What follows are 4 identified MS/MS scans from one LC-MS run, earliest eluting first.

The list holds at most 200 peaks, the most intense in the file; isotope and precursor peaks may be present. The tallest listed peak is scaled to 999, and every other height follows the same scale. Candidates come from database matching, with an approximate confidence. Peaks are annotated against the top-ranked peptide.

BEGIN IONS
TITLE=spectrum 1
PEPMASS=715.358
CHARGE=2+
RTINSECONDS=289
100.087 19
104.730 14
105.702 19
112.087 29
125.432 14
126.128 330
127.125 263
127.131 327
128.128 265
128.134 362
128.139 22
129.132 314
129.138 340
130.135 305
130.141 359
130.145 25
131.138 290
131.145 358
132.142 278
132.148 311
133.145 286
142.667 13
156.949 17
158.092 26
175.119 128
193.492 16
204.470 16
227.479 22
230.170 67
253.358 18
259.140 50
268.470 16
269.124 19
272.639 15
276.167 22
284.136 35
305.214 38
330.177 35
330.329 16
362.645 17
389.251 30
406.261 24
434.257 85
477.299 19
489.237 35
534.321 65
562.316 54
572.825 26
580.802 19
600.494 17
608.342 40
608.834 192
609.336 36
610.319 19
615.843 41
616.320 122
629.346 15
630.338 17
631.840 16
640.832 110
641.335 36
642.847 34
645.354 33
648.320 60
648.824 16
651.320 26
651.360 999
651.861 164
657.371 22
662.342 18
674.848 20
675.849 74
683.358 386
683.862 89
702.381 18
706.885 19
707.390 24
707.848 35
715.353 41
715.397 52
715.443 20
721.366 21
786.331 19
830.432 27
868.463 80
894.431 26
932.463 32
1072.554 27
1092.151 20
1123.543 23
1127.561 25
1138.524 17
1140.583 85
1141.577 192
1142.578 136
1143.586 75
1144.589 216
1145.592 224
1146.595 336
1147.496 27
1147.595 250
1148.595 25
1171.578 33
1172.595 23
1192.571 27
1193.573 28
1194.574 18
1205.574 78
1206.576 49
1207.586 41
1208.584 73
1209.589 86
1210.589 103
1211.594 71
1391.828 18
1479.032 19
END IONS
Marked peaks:
| m/z | ion |
|---|---|
| 175.12 | y1 +R |
| 276.17 | y2 +T |
| 389.25 | y3 +L |
| 721.37 | y6 +GQM[+15.9949] |
| 434.26 | b1 +[+304.2071]-E |
| 562.32 | b2 +Q |
| 894.43 | b5 +M[+15.9949]GQ |
| 158.09 | y1-NH3 |
| 259.14 | y2-NH3 |
| 657.37 | y6-CH4SO |
| 932.46 | y8-CH4SO |
| 645.35 | b3-CH4SO |
| 830.43 | b5-CH4SO |
| 406.26 | a1 |
| 534.32 | a2 |
| 683.36 | p-CH4SO^2 |
| 112.09 | immonium R-NH3 |
| 305.21 | tag ion |
| 126.13 | reporter |
| 127.13 | reporter |
| 127.13 | reporter |
| 128.13 | reporter |
| 128.13 | reporter |
| 128.14 | reporter |
| 129.13 | reporter |
| 129.14 | reporter |
| 130.14 | reporter |
| 130.14 | reporter |
| 130.15 | reporter |
| 131.14 | reporter |
| 131.15 | reporter |
| 132.14 | reporter |
| 132.15 | reporter |
| 133.15 | reporter |
| 683.86 | p-CH4SO^2 isotope |
Peptide: [+304.2071]-EQM[+15.9949]GQM[+15.9949]LTR
Reliability: probable, 90%

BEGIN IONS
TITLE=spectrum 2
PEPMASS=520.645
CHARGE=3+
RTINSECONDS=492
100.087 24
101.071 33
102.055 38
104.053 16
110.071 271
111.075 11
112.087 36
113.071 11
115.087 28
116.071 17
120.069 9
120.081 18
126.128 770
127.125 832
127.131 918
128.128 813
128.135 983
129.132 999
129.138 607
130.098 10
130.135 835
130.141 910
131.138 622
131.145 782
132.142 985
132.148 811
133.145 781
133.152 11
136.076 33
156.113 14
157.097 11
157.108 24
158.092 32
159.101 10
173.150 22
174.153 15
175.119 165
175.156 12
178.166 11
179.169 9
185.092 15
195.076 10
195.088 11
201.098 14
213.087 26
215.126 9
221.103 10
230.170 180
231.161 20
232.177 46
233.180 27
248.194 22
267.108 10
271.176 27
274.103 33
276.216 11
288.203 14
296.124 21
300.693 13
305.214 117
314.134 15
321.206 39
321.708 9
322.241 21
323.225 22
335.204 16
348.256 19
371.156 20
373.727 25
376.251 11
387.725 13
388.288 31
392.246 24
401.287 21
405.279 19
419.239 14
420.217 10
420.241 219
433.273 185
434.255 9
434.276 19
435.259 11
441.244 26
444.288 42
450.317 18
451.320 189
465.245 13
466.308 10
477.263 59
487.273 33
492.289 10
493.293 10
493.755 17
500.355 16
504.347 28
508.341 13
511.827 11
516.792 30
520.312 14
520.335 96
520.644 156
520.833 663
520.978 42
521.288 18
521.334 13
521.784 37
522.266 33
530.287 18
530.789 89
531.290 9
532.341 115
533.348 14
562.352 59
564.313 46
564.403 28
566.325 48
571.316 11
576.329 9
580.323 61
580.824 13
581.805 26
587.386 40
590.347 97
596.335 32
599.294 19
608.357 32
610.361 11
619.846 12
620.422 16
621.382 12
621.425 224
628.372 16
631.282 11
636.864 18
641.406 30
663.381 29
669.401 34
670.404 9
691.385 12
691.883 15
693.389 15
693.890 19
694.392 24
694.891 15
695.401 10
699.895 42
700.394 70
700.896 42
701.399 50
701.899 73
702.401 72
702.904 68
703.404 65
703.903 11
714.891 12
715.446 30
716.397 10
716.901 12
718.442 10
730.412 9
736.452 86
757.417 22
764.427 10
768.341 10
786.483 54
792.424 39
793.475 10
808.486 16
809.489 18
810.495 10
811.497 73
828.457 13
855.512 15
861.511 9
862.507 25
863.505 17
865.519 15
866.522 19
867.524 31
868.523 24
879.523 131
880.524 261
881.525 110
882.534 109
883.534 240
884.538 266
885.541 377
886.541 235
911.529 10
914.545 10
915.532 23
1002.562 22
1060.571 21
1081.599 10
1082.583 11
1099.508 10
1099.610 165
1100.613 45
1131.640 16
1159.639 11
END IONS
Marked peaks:
| m/z | ion |
|---|---|
| 175.12 | y1 +R |
| 288.20 | y2 +L |
| 401.29 | y3 +I |
| 500.36 | y4 +V |
| 587.39 | y5 +S |
| 715.45 | y6 +Q |
| 786.48 | y7 +A |
| 915.53 | y8 +E |
| 1002.56 | y9 +S |
| 1099.61 | y10 +P |
| 231.16 | b1^2 +[+304.2071]-R |
| 387.73 | b4^2 +PSE |
| 487.27 | b6^2 +AQ |
| 1060.57 | b7 +S |
| 530.79 | b7^2 |
| 1159.64 | b8 +V |
| 580.32 | b8^2 |
| 636.86 | b9^2 +I |
| 157.11 | y1-H2O |
| 158.09 | y1-NH3 |
| 271.18 | y2-NH3 |
| 1081.60 | y10-H2O |
| 1082.58 | y10-NH3 |
| 628.37 | b3-NH3 |
| 757.42 | b4-NH3 |
| 828.46 | b5-NH3 |
| 571.32 | b8-H2O^2 |
| 1131.64 | a8 |
| 520.64 | p^3 |
| 101.07 | immonium Q |
| 102.06 | immonium E |
| 112.09 | immonium R-NH3 |
| 305.21 | tag ion |
| 126.13 | reporter |
| 127.13 | reporter |
| 127.13 | reporter |
| 128.13 | reporter |
| 128.14 | reporter |
| 129.13 | reporter |
| 129.14 | reporter |
| 130.14 | reporter |
| 130.14 | reporter |
| 131.14 | reporter |
| 131.15 | reporter |
| 132.14 | reporter |
| 132.15 | reporter |
| 133.15 | reporter |
| 133.15 | reporter |
| 520.98 | p^3 isotope |
| 531.29 | b7^2 isotope |
| 580.82 | b8^2 isotope |
| 1100.61 | y10 isotope |
Peptide: [+304.2071]-RPSEAQSVILR
Reliability: confident, 99%

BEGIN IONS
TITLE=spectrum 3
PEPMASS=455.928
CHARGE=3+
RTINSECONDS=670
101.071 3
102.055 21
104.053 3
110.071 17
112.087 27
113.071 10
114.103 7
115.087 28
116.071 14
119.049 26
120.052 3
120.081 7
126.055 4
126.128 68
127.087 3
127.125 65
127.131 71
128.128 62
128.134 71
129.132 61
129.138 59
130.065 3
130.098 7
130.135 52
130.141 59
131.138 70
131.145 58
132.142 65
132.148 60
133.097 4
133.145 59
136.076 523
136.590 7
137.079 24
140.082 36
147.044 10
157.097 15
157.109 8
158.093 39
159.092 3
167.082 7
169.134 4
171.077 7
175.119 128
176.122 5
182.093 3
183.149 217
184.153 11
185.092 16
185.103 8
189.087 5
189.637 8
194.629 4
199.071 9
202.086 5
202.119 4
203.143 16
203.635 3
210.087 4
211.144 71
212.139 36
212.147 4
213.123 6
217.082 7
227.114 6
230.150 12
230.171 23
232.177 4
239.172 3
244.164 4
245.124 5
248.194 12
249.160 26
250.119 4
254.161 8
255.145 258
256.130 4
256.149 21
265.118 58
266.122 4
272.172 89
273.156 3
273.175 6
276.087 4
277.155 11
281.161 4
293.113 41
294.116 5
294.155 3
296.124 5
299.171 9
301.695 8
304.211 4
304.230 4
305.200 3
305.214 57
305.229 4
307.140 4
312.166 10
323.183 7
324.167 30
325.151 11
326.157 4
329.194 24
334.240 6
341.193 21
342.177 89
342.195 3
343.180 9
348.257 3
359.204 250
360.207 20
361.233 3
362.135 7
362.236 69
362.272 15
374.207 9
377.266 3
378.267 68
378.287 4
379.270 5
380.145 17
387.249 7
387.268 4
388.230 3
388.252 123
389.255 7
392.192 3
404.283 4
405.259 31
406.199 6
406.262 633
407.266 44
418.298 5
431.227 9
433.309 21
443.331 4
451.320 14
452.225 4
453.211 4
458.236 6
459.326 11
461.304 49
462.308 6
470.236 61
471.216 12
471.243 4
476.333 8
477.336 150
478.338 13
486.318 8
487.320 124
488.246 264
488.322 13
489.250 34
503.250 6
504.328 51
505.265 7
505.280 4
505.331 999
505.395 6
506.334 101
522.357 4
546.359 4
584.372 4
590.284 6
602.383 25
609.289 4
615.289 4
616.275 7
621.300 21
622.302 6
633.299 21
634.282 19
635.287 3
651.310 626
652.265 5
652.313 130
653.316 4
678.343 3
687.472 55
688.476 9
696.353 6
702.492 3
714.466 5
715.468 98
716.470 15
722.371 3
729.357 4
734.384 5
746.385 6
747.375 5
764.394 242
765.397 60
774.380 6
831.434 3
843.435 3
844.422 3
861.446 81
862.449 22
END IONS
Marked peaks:
| m/z | ion |
|---|---|
| 175.12 | y1 +R |
| 272.17 | y2 +P |
| 136.59 | y2^2 |
| 359.20 | y3 +S |
| 488.25 | y4 +E |
| 651.31 | y5 +Y |
| 764.39 | y6 +L |
| 861.45 | y7 +P |
| 431.23 | y7^2 |
| 406.26 | b1 +[+304.2071]-T |
| 505.33 | b2 +V |
| 602.38 | b3 +P |
| 715.47 | b4 +L |
| 157.11 | y1-H2O |
| 158.09 | y1-NH3 |
| 254.16 | y2-H2O |
| 255.15 | y2-NH3 |
| 341.19 | y3-H2O |
| 342.18 | y3-NH3 |
| 470.24 | y4-H2O |
| 471.22 | y4-NH3 |
| 633.30 | y5-H2O |
| 634.28 | y5-NH3 |
| 746.39 | y6-H2O |
| 843.44 | y7-H2O |
| 844.42 | y7-NH3 |
| 487.32 | b2-H2O |
| 584.37 | b3-H2O |
| 378.27 | a1 |
| 477.34 | a2 |
| 687.47 | a4 |
| 157.10 | internal SP-CO |
| 167.08 | internal SP-H2O |
| 183.15 | internal PL-CO |
| 185.09 | internal SP |
| 189.09 | internal ES-CO |
| 199.07 | internal ES-H2O |
| 211.14 | internal PL |
| 217.08 | internal ES |
| 249.16 | internal LY-CO |
| 265.12 | internal YE-CO |
| 277.16 | internal LY |
| 293.11 | internal YE |
| 362.14 | internal YES-H2O |
| 374.21 | internal PLY |
| 380.15 | internal YES |
| 406.20 | internal LYE |
| 503.25 | internal PLYE |
| 590.28 | internal PLYES |
| 102.06 | immonium E |
| 112.09 | immonium R-NH3 |
| 136.08 | immonium Y |
| 305.21 | tag ion |
| 126.13 | reporter |
| 127.13 | reporter |
| 127.13 | reporter |
| 128.13 | reporter |
| 128.13 | reporter |
| 129.13 | reporter |
| 129.14 | reporter |
| 130.14 | reporter |
| 130.14 | reporter |
| 131.14 | reporter |
| 131.15 | reporter |
| 132.14 | reporter |
| 132.15 | reporter |
| 133.15 | reporter |
| 137.08 | immonium Y isotope |
| 176.12 | y1 isotope |
| 184.15 | internal PL-CO isotope |
| 212.15 | internal PL isotope |
| 256.15 | y2-NH3 isotope |
| 266.12 | internal YE-CO isotope |
| 273.18 | y2 isotope |
| 294.12 | internal YE isotope |
| 342.20 | y3-H2O isotope |
| 343.18 | y3-NH3 isotope |
| 360.21 | y3 isotope |
| 379.27 | a1 isotope |
| 407.27 | b1 isotope |
| 471.24 | y4-H2O isotope |
| 478.34 | a2 isotope |
| 488.32 | b2-H2O isotope |
| 489.25 | y4 isotope |
| 506.33 | b2 isotope |
| 635.29 | y5-NH3 isotope |
| 652.31 | y5 isotope |
| 653.32 | y5 2nd isotope |
| 688.48 | a4 isotope |
| 716.47 | b4 isotope |
| 765.40 | y6 isotope |
| 862.45 | y7 isotope |
Peptide: [+304.2071]-TVPLYESPR
Reliability: confident, 99%

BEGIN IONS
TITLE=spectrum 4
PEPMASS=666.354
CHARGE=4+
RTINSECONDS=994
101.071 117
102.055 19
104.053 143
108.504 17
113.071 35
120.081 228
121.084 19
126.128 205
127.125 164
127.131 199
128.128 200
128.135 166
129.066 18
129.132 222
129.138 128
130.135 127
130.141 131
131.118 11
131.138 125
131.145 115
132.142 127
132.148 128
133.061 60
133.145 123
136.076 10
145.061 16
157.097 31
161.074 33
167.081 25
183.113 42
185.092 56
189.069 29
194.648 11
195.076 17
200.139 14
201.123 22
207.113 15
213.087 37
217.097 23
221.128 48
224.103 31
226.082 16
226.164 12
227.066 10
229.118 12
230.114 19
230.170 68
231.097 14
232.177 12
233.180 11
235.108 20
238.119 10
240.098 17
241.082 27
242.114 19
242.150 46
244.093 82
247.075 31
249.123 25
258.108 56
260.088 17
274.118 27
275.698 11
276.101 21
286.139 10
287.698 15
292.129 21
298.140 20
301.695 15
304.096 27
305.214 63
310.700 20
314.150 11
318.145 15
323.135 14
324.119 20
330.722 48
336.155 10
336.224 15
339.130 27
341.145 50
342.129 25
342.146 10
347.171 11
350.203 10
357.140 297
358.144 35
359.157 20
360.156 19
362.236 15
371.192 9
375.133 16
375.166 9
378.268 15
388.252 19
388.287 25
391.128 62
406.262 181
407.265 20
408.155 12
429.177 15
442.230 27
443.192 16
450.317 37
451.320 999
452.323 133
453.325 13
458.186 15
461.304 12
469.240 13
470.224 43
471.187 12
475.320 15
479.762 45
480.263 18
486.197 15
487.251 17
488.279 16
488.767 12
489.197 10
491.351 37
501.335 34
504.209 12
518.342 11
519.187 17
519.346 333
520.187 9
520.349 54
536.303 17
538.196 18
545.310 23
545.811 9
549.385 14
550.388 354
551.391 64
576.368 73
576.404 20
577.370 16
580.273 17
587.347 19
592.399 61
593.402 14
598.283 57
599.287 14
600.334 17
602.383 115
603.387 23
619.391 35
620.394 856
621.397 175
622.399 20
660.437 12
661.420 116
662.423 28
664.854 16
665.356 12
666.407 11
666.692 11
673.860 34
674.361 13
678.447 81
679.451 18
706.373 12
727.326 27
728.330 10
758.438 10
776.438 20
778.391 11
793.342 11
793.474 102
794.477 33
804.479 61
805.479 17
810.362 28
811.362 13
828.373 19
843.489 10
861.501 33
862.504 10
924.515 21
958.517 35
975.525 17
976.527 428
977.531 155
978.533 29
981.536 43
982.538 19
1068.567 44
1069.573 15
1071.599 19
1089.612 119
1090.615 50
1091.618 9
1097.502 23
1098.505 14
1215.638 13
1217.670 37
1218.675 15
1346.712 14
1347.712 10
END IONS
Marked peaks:
| m/z | ion |
|---|---|
| 451.32 | y1 +K[+304.2071] |
| 226.16 | y1^2 |
| 550.39 | y2 +V |
| 275.70 | y2^2 |
| 678.45 | y3 +Q |
| 793.47 | y4 +D |
| 924.52 | y5 +M |
| 981.54 | y6 +G |
| 1068.57 | y7 +S |
| 1215.64 | y8 +F |
| 406.26 | b1 +[+304.2071]-T |
| 519.35 | b2 +L |
| 620.39 | b3 +T |
| 804.48 | b5 +PS |
| 861.50 | b6 +G |
| 976.53 | b7 +D |
| 1089.61 | b8 +L |
| 1217.67 | b9 +Q |
| 1346.71 | b10 +E |
| 660.44 | y3-H2O |
| 661.42 | y3-NH3 |
| 778.39 | y11-H2O^2 |
| 501.34 | b2-H2O |
| 602.38 | b3-H2O |
| 843.49 | b6-H2O |
| 958.52 | b7-H2O |
| 1071.60 | b8-H2O |
| 378.27 | a1 |
| 491.35 | a2 |
| 592.40 | a3 |
| 145.06 | internal SG |
| 157.10 | internal PS-CO |
| 161.07 | internal GM-CO |
| 167.08 | internal PS-H2O |
| 185.09 | internal PS |
| 189.07 | internal GM |
| 201.12 | internal DL-CO |
| 207.11 | internal FS-CO |
| 213.09 | internal ET-H2O |
| 217.10 | internal FS-H2O |
| 221.13 | internal TF-CO |
| 224.10 | internal PSG-H2O |
| 229.12 | internal DL |
| 230.11 | internal QE-CO |
| 231.10 | internal ET |
| 235.11 | internal FS |
| 240.10 | internal QE-H2O |
| 242.11 | internal PSG |
| 242.15 | internal LQ |
| 244.09 | internal DQ |
| 247.08 | internal MD |
| 249.12 | internal TF |
| 258.11 | internal QE |
| 260.09 | internal SGD |
| 274.12 | internal FSG-H2O |
| 276.10 | internal SGM |
| 286.14 | internal TPS |
| 292.13 | internal FSG |
| 304.10 | internal GMD |
| 318.15 | internal TFS-H2O |
| 336.16 | internal TFS |
| 341.15 | internal QET-H2O |
| 357.14 | internal PSGD |
| 359.16 | internal QET |
| 371.19 | internal LQE |
| 375.13 | internal MDQ |
| 391.13 | internal SGMD |
| 470.22 | internal PSGDL |
| 598.28 | internal PSGDLQ |
| 101.07 | immonium Q |
| 102.06 | immonium E |
| 104.05 | immonium M |
| 120.08 | immonium F |
| 305.21 | tag ion |
| 126.13 | reporter |
| 127.13 | reporter |
| 127.13 | reporter |
| 128.13 | reporter |
| 128.14 | reporter |
| 129.13 | reporter |
| 129.14 | reporter |
| 130.14 | reporter |
| 130.14 | reporter |
| 131.14 | reporter |
| 131.15 | reporter |
| 132.14 | reporter |
| 132.15 | reporter |
| 133.15 | reporter |
| 121.08 | immonium F isotope |
| 342.15 | internal QET-H2O isotope |
| 358.14 | internal PSGD isotope |
| 407.27 | b1 isotope |
| 452.32 | y1 isotope |
| 453.33 | y1 2nd isotope |
| 520.35 | b2 isotope |
| 551.39 | y2 isotope |
| 593.40 | a3 isotope |
| 599.29 | internal PSGDLQ isotope |
| 603.39 | b3-H2O isotope |
| 621.40 | b3 isotope |
| 622.40 | b3 2nd isotope |
| 662.42 | y3-NH3 isotope |
| 679.45 | y3 isotope |
| 794.48 | y4 isotope |
| 805.48 | b5 isotope |
| 862.50 | b6 isotope |
| 977.53 | b7 isotope |
| 978.53 | b7 2nd isotope |
| 982.54 | y6 isotope |
| 1069.57 | y7 isotope |
| 1090.62 | b8 isotope |
| 1091.62 | b8 2nd isotope |
| 1218.68 | b9 isotope |
| 1347.71 | b10 isotope |
Peptide: [+304.2071]-TLTPSGDLQETFSGMDQVK[+304.2071]
Reliability: confident, 99%

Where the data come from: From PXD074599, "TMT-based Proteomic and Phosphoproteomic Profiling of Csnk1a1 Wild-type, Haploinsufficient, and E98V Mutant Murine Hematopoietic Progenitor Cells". organism=Mus musculus. The study profiles the proteome and phosphoproteome of murine hematopoietic progenitor cells carrying different Csnk1a1 genotypes: wild type, heterozygous floxed, Cre-excised haploinsufficient (modelling del(5q) MDS) and the E98V point mutant. All genotypes were multiplexed with TMTpro 16-plex labelling, and the pooled peptides were high-pH fractionated, with phosphopeptides enriched for the phosphoproteome. Sample conditions: material: hematopoietic progenitor cells; extract: total proteome; mixed genotypes: Csnk1a1 wild type, heterozygous floxed, haploinsufficient, E98V mutant; fraction: 28. The digestion used trypsin. The mass spectrometer used was Orbitrap Exploris 480, with HCD as the fragmentation method.